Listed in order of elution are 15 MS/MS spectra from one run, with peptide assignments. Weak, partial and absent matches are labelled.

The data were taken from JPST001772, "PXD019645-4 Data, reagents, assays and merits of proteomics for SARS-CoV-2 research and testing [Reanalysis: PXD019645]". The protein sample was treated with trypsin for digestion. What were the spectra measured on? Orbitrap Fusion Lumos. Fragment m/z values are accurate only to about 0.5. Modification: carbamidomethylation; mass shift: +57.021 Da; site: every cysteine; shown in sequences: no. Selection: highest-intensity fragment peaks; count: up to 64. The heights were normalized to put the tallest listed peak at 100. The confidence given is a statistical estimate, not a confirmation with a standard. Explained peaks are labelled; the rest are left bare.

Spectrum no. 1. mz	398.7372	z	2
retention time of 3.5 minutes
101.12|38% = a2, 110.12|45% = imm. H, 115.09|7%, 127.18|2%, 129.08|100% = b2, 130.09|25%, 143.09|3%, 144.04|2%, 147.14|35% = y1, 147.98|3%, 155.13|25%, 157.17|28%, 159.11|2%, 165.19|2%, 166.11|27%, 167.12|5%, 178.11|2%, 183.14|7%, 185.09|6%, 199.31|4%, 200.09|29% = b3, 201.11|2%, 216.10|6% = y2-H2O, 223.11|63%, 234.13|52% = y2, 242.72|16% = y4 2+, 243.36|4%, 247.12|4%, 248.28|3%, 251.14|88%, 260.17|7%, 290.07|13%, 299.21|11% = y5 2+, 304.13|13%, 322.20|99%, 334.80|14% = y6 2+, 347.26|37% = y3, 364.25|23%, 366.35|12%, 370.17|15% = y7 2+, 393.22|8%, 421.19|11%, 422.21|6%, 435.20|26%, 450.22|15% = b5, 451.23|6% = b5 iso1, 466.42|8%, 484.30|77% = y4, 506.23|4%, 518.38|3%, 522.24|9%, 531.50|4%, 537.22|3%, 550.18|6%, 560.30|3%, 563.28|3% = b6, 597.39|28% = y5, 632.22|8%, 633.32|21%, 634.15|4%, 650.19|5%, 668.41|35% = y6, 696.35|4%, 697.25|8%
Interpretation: GAAIHISK [99%]
Chemical formula: C35H61N11O10
Calculated mass: 795.4603 Da
Precursor mass error: -0.6 ppm
Explained intensity: 47%
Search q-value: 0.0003

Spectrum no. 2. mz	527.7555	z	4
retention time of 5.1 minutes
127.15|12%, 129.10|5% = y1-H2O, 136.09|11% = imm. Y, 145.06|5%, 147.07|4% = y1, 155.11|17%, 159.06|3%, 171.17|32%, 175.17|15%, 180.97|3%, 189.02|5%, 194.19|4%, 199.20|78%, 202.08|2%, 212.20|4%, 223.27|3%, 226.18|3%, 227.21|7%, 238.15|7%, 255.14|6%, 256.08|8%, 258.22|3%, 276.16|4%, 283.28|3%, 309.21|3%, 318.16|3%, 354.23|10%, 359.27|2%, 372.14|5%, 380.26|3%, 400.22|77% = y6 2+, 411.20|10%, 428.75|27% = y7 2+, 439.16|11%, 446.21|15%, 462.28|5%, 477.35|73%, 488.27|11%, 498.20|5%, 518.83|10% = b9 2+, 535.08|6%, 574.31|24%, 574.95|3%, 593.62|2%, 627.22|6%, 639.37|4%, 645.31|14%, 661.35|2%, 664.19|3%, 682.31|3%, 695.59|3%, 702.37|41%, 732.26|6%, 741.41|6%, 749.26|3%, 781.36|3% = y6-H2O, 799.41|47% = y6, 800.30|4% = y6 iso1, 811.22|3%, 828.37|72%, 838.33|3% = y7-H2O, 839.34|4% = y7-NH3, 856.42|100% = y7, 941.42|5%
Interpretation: TFQVLGNLYSEGDCTYLK [90%]
Chemical formula: C94H142N22O31S
Calculated mass: 2106.9932 Da
Precursor mass error: -0.1 ppm
Explained intensity: 34%
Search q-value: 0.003

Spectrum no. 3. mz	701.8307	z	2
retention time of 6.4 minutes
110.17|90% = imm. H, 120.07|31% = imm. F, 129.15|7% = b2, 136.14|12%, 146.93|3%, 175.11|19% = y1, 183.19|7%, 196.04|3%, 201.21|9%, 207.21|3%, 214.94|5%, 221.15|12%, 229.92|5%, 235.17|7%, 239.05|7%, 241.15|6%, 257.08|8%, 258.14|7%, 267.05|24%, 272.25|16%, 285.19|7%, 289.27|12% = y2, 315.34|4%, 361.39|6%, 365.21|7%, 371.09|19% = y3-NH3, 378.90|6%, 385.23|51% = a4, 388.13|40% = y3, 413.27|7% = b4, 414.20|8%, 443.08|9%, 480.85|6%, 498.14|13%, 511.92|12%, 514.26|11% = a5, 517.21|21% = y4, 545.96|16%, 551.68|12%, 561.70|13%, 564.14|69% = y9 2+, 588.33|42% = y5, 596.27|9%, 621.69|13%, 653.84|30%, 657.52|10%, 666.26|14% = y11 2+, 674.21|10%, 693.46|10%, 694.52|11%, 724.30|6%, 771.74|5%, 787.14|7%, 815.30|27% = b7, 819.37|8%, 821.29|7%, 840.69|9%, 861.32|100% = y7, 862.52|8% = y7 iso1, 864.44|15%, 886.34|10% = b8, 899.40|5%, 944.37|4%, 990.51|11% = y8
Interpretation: AGFHECLAEVNR [99%]
Chemical formula: C59H91N19O19S
Calculated mass: 1401.6459 Da
Precursor mass error: +0.7 ppm
Explained intensity: 59%
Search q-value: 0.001

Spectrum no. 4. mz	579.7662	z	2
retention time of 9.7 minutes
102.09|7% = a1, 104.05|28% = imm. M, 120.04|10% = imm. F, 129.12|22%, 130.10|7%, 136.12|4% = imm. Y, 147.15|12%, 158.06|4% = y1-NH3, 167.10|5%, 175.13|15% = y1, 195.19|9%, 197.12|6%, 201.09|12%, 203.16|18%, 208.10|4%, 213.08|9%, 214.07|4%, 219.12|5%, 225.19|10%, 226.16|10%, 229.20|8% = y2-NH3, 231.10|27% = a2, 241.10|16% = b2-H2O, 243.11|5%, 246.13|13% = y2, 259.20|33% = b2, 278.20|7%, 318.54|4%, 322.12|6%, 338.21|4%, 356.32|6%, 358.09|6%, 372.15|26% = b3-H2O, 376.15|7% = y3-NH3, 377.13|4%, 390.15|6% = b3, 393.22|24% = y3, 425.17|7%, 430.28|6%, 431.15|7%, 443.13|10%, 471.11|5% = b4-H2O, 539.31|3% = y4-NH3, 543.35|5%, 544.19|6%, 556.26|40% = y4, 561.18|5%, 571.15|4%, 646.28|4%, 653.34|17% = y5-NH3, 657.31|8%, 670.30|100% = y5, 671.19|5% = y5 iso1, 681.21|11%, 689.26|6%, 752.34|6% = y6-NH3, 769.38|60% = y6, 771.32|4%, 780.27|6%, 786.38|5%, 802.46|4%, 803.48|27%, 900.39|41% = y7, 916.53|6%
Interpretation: EEMVNYFAR [99%]
Chemical formula: C51H75N13O16S
Calculated mass: 1157.5175 Da
Precursor mass error: +0.3 ppm
Explained intensity: 62%
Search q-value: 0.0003

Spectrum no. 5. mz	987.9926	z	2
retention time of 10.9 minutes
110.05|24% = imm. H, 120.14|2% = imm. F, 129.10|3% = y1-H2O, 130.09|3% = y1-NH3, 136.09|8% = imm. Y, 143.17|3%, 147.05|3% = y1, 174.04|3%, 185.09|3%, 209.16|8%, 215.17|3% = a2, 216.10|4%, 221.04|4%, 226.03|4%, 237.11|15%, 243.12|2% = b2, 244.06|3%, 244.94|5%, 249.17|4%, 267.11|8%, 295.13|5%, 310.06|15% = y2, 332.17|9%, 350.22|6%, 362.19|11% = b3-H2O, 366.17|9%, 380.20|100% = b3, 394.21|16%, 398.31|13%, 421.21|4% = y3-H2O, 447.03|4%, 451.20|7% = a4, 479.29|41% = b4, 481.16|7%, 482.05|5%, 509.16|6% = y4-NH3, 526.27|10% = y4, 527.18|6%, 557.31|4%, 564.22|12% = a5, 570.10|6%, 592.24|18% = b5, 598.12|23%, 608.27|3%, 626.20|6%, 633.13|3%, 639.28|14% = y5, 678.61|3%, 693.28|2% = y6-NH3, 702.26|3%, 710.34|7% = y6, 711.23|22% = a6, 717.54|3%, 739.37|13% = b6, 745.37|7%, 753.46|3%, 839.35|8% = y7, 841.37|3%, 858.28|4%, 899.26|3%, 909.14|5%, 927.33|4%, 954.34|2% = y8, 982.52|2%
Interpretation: LEHVIFPGAGDEAISEYK [99%]
Chemical formula: C90H135N21O29
Calculated mass: 1973.9735 Da
Precursor mass error: -1.4 ppm
Explained intensity: 60%
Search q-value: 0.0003

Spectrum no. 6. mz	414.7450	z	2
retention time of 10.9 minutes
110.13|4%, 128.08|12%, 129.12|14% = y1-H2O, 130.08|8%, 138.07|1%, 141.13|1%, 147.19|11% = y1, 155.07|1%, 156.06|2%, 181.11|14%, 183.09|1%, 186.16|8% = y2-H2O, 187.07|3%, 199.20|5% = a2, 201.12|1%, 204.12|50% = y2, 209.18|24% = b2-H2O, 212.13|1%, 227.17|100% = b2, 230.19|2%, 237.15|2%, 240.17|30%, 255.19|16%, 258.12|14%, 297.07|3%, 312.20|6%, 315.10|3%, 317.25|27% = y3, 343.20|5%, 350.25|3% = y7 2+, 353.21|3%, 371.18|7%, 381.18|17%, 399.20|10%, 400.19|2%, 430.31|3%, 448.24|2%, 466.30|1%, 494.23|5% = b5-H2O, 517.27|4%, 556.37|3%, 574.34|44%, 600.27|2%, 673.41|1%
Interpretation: EPALTLGK [99%]
Chemical formula: C37H65N9O12
Calculated mass: 827.4753 Da
Precursor mass error: +0.2 ppm
Explained intensity: 52%
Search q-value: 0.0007

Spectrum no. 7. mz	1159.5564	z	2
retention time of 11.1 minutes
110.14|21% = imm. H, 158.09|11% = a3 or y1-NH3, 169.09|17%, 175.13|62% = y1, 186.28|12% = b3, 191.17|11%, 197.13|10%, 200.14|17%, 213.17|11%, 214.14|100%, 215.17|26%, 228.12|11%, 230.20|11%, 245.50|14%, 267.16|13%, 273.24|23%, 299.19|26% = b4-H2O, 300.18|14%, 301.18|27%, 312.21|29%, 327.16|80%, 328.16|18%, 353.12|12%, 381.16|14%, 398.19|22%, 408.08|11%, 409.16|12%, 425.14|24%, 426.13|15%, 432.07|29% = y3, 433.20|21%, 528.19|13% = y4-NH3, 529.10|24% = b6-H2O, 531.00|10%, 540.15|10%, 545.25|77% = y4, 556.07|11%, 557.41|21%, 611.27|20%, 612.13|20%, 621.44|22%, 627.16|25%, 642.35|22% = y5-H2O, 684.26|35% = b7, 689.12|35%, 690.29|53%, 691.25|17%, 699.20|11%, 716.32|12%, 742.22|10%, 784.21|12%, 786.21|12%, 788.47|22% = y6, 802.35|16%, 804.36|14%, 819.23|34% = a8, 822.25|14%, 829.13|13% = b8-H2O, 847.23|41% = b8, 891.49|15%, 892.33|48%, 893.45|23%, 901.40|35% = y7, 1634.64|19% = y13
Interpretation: GAGMTEHYVTQLELQDLQER [90%]
Chemical formula: C98H156N28O35S
Calculated mass: 2317.1009 Da
Precursor mass error: -1.1 ppm
Explained intensity: 33%
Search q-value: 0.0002

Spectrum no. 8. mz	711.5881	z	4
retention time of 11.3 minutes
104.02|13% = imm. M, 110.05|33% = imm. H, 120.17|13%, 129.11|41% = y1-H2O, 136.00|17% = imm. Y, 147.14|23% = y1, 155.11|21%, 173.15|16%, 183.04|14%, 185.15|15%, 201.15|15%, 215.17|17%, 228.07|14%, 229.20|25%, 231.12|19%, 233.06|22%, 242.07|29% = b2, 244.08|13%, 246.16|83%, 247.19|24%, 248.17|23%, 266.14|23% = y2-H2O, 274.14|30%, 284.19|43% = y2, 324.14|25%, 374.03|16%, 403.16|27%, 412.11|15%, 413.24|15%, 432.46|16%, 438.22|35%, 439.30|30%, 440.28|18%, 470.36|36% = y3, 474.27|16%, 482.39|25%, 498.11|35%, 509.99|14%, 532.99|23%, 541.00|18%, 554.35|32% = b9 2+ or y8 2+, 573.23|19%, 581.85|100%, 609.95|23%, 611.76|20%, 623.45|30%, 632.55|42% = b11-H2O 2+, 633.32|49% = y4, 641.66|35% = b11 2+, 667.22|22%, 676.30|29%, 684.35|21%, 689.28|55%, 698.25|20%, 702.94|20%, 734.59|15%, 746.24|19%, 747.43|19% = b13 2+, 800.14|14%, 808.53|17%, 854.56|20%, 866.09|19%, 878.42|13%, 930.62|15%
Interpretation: LQQHKDEDLSSLVQDDDMLYWHK [99%]
Chemical formula: C124H187N33O42S
Calculated mass: 2842.3232 Da
Precursor mass error: +0.0 ppm
Explained intensity: 27%
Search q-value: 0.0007

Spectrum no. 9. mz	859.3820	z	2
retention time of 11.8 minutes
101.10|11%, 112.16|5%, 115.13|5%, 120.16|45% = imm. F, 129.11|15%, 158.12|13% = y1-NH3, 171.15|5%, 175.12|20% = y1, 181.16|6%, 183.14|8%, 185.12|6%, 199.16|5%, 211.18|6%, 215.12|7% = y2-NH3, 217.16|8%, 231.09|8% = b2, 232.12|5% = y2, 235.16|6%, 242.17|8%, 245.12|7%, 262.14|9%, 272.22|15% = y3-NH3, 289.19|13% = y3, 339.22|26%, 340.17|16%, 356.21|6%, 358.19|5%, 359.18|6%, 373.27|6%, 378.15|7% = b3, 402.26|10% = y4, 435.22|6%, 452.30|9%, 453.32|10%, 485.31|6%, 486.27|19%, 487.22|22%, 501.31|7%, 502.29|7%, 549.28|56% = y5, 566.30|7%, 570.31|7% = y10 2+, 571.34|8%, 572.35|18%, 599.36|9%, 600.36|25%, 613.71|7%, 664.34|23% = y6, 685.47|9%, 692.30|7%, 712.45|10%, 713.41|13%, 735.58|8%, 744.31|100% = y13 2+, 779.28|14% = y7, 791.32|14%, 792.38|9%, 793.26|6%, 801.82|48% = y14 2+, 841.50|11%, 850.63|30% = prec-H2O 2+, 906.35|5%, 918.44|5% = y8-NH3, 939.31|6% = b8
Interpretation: DDFNSGFRDDFLGGR [99%]
Chemical formula: C74H104N22O26
Calculated mass: 1716.7492 Da
Precursor mass error: +0.1 ppm
Explained intensity: 50%
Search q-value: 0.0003

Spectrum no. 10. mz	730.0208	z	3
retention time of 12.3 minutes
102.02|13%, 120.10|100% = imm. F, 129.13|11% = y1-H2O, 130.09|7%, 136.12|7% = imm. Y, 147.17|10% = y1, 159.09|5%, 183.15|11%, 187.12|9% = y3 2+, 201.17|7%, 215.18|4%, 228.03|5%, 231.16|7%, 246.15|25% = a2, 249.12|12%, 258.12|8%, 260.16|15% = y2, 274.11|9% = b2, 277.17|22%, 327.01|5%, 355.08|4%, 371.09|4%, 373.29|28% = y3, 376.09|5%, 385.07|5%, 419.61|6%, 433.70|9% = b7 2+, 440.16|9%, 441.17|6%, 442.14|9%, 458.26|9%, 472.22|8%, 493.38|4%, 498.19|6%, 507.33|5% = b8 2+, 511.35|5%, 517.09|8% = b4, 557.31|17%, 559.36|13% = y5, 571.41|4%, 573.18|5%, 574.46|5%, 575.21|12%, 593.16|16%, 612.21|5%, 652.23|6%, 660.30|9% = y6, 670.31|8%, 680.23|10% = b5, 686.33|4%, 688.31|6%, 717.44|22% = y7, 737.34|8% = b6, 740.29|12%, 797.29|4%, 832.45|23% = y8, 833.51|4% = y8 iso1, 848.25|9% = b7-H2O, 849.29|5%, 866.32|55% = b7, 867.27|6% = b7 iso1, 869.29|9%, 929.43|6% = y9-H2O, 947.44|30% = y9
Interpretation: CLKDYGEFEVDDGTSVLLK [99%]
Chemical formula: C96H150N22O34S
Calculated mass: 2187.0406 Da
Precursor mass error: +0.0 ppm
Explained intensity: 59%
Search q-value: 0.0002

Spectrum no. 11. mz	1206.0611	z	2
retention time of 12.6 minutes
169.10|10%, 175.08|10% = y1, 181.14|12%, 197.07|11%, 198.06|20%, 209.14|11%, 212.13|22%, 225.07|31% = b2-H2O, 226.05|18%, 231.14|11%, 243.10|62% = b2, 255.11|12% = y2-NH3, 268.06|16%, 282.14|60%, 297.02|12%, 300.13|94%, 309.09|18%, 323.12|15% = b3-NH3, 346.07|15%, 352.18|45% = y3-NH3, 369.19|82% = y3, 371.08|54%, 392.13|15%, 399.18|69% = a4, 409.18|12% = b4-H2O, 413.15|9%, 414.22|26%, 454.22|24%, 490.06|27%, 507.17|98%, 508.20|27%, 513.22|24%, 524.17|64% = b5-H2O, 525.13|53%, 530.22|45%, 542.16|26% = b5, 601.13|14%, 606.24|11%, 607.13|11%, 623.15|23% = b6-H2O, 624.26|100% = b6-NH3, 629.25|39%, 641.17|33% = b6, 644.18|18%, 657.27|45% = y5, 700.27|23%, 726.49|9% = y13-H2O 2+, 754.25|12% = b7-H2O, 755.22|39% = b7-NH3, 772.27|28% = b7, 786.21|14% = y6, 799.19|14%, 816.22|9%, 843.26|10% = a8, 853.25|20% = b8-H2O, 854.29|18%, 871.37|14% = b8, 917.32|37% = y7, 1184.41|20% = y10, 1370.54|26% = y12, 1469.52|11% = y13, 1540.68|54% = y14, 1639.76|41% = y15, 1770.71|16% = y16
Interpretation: QNPSDVMVAVGEPAVMECQPPR [99%]
Chemical formula: C100H163N29O34S3
Calculated mass: 2410.1079 Da
Precursor mass error: -0.1 ppm
Explained intensity: 52%
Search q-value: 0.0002

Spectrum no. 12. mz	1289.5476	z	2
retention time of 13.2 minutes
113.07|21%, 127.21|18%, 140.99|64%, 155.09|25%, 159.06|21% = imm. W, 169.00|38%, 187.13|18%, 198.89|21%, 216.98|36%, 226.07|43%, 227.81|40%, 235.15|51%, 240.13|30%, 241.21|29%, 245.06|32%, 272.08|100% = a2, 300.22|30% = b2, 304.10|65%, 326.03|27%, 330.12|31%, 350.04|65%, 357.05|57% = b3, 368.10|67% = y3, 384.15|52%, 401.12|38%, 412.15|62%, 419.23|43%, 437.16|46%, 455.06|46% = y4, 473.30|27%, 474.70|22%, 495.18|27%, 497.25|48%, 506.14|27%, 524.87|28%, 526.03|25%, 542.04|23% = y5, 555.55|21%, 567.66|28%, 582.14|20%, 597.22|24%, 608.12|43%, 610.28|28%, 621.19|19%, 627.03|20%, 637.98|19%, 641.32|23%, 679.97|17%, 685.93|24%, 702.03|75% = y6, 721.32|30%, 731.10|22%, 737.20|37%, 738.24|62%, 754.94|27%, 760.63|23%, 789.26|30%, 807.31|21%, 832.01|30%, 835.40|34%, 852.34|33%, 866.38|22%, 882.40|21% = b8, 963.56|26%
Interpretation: IWGPAPFIDHQNIEEECSSM[+15.9949]DS [90%]
Chemical formula: C110H160N28O40S2
Calculated mass: 2577.0788 Da
Precursor mass error: +0.7 ppm
Explained intensity: 20%
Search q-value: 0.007

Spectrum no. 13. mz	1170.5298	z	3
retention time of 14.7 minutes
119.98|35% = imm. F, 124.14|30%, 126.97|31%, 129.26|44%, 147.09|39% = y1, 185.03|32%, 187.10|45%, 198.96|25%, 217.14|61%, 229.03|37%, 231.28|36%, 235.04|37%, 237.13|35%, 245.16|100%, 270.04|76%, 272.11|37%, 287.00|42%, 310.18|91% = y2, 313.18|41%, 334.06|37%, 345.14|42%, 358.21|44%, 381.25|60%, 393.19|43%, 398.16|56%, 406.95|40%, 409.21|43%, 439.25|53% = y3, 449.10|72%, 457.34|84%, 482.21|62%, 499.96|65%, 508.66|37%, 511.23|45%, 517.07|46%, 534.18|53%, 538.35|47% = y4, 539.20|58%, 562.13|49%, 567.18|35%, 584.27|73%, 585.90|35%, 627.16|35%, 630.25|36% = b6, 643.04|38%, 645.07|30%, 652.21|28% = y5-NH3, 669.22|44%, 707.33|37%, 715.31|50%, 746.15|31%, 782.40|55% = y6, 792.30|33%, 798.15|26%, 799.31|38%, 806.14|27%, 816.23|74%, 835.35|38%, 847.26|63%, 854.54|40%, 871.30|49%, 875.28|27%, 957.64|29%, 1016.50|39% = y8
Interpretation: GNDETIGFEDILNDPSQSEVM[+15.9949]GEPHLMVEYK [90%]
Chemical formula: C150H229N37O56S2
Calculated mass: 3508.5650 Da
Precursor mass error: +0.7 ppm
Explained intensity: 14%
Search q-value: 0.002

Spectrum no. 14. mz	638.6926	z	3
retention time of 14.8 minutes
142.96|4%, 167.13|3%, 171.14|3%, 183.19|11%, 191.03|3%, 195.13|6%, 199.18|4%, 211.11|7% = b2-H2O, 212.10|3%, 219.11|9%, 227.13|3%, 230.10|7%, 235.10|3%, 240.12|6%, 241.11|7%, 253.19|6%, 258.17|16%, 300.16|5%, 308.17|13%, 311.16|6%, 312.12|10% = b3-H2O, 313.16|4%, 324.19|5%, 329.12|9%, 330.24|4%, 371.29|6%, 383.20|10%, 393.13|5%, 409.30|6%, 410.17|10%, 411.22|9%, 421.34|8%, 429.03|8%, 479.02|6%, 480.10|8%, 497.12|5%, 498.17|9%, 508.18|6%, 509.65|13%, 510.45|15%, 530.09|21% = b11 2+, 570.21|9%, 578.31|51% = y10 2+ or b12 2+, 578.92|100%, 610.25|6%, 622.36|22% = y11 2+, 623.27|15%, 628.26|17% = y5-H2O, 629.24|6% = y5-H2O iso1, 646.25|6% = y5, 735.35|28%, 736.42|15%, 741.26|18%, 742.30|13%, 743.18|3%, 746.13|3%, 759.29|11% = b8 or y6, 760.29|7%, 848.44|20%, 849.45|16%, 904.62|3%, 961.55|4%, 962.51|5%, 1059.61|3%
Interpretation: VETIAASSTPTPIRKQSK [90%]
Chemical formula: C82H144N24O28
Calculated mass: 1913.0582 Da
Precursor mass error: -1.2 ppm
Explained intensity: 22%
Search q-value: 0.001

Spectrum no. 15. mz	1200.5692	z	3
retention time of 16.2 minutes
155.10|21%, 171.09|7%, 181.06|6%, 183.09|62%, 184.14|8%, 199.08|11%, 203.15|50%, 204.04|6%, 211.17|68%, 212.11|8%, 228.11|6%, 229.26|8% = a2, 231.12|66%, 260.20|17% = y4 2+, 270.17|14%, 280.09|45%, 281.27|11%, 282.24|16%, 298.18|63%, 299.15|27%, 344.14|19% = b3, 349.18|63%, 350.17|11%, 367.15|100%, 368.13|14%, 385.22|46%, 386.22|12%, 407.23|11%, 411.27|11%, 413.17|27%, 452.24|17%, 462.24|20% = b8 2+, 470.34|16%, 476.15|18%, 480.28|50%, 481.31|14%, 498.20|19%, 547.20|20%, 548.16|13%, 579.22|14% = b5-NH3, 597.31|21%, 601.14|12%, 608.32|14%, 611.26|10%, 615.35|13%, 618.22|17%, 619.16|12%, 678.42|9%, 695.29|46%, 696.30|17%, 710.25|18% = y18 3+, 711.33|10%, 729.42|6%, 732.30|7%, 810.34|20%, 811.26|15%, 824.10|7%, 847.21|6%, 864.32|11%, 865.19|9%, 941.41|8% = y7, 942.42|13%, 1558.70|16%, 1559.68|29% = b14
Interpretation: QKSHDDIVTEFGDSACFTLSLLGHVYCKTDR [55%]